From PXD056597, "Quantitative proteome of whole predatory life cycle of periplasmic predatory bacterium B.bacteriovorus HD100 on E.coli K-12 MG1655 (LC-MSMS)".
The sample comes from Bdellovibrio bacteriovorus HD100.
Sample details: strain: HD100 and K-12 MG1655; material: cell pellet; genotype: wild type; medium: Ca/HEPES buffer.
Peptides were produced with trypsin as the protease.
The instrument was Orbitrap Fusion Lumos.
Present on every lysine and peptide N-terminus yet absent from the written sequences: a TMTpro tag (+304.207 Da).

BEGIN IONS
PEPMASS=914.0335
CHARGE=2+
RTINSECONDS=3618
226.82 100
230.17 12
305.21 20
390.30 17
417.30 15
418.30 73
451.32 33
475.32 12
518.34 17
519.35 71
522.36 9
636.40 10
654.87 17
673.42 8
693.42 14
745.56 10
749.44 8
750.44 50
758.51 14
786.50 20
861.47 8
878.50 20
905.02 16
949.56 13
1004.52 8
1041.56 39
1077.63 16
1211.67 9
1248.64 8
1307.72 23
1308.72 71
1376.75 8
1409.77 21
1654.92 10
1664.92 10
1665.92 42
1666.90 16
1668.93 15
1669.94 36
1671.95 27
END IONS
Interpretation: LTPGIYQGGNAK
Assignment confidence: confident, 99%
Calculated monoisotopic mass: 1826.0547 Da
Precursor mass error: -1.2 ppm
Intensity explained: 61%
Bonds covered: 11 of 11
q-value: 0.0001
From protein: 5'-nucleotidase (Bd3551, Q6MHJ1)
Protein positions: 273-284
Taxon: Bdellovibrio bacteriovorus
Observed mass: 1826.052 Da
Order taken from the database: none
Annotation:
418.30	b1
519.35	b2
1308.72	y10
750.44	y5
1041.56	y7
451.32	y1
1409.77	y11
305.21	cleaved tag
786.50	b5
878.50	y6
654.87	y10^2
390.30	a1
1077.63	b7
905.02	prec-H2O^2
758.51	a5
693.42	y4
949.56	b6
636.40	y3
1211.67	y9
522.36	y2
673.42	b4
1376.75	b11
861.47	y6-NH3